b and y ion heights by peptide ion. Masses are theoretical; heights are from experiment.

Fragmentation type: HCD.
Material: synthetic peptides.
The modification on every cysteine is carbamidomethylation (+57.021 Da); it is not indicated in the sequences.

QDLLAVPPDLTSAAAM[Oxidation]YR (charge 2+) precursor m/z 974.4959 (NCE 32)
175.119 2 y(1)+
244.093 13 b(2)+
357.177 20 b(3)+
470.261 8 b(4)+
541.298 16 b(5)+
606.290 2 y(11)++
627.292 1 y(5)+
640.366 6 b(6)+
654.816 36 y(12)++
785.361 2 y(7)+
886.409 2 y(8)+
999.493 7 y(9)+
1114.520 5 y(10)+
1211.573 6 y(11)+
1308.625 100 y(12)+
1407.694 7 y(13)+
1478.731 6 y(14)+
1591.815 1 y(15)+

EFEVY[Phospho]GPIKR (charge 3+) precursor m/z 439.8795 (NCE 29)
175.119 17 y(1)+
257.179 8 y(4)++
277.118 5 b(2)+
285.690 16 y(5)++
303.214 19 y(2)+
407.205 100 y(6)++
416.298 5 y(3)+
456.739 54 y(7)++
513.351 13 y(4)+
521.260 7 y(8)++
570.372 31 y(5)+
594.794 2 y(9)++
813.402 22 y(6)+

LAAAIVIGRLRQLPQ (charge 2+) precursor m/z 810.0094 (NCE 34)
147.076 23 y(1)+
185.128 27 b(2)+
244.129 100 y(2)+
256.166 51 b(3)+
327.203 64 b(4)+
357.213 9 y(3)+
440.287 27 b(5)+
484.293 5 y(8)++
539.355 16 b(6)+
540.835 5 y(9)++
567.877 24 b(11)++
590.370 3 y(10)++
631.906 26 b(12)++
641.373 6 y(5)+
646.912 6 y(11)++
652.439 4 b(7)+
682.430 6 y(12)++
688.448 27 b(13)++
717.949 7 y(13)++
736.975 13 b(14)++
753.467 6 y(14)++
754.457 11 y(6)+
865.562 5 b(9)+
967.580 8 y(8)+
978.646 3 b(10)+
1080.664 8 y(9)+
1134.747 5 b(11)+
1179.732 8 y(10)+
1292.816 3 y(11)+

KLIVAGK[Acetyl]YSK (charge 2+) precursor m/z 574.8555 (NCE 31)
147.113 6 y(1)+
234.145 9 y(2)+
242.186 17 b(2)+
355.270 20 b(3)+
397.208 16 y(3)+
454.339 10 b(4)+
525.376 6 b(5)+
567.314 5 y(4)+
582.397 2 b(6)+
624.335 32 y(5)+
695.372 66 y(6)+
752.503 4 b(7)+
794.441 79 y(7)+
907.525 100 y(8)+
915.566 3 b(8)+
1002.598 3 b(9)+
1020.609 46 y(9)+

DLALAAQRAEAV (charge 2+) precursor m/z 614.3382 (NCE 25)
118.086 10 y(1)+
189.123 28 y(2)+
229.118 42 b(2)+
300.155 100 b(3)+
318.166 4 y(3)+
408.222 3 y(8)++
413.239 31 b(4)+
420.240 6 b(8)++
455.759 6 b(9)++
464.764 10 y(9)++
484.277 21 b(5)+
500.283 4 y(10)++
520.280 19 b(10)++
545.304 10 y(5)+
555.314 9 b(6)+
673.363 21 y(6)+
744.400 58 y(7)+
815.437 85 y(8)+
839.473 7 b(8)+
910.510 13 b(9)+
928.521 30 y(9)+
999.558 21 y(10)+
1039.553 33 b(10)+
1110.590 10 b(11)+

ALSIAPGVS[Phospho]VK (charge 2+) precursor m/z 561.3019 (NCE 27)
147.113 2 y(1)+
185.128 36 b(2)+
272.160 30 b(3)+
333.665 6 y(6)++
369.183 4 y(7)++
385.245 7 b(4)+
413.180 4 y(3)+
456.282 7 b(5)+
666.322 100 y(6)+
737.359 55 y(7)+
850.443 15 y(8)+
937.475 66 y(9)+

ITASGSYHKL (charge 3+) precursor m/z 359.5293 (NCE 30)
132.102 9 y(1)+
199.132 2 y(3)++
215.139 18 b(2)+
260.197 42 y(2)+
280.663 2 y(4)++
324.179 8 y(5)++
352.690 20 y(6)++
396.206 56 y(7)++
397.256 45 y(3)+
431.725 20 y(8)++
473.243 5 b(9)++
482.248 7 y(9)++
560.319 14 y(4)+
647.351 13 y(5)+
704.373 39 y(6)+
791.405 100 y(7)+
862.442 14 y(8)+

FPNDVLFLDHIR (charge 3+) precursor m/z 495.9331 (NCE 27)
175.119 26 y(1)+
213.135 19 y(3)++
245.128 15 b(2)+
270.648 11 y(4)++
288.203 17 y(2)+
327.190 19 y(5)++
400.724 21 y(6)++
425.262 57 y(3)+
457.266 9 y(7)++
474.198 9 b(4)+
506.801 9 y(8)++
540.289 62 y(4)+
564.314 17 y(9)++
573.267 21 b(5)+
599.798 4 b(10)++
621.336 55 y(10)++
653.373 49 y(5)+
669.862 100 y(11)++
686.351 43 b(6)+
800.441 47 y(6)+
833.419 13 b(7)+
913.525 21 y(7)+
1012.594 4 y(8)+
1061.530 4 b(9)+
1127.621 4 y(9)+

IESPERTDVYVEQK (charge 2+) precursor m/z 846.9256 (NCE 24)
147.113 18 y(1)+
243.134 7 b(2)+
275.171 28 y(2)+
404.214 20 y(3)+
503.282 12 y(4)+
595.788 9 b(10)++
666.346 14 y(5)+
682.346 8 y(11)++
709.844 7 b(12)++
725.862 100 y(12)++
765.414 17 y(6)+
790.384 8 y(13)++
928.437 24 b(8)+
1027.505 12 b(9)+
1190.569 19 b(10)+
1289.637 32 b(11)+
1418.680 44 b(12)+
1546.738 18 b(13)+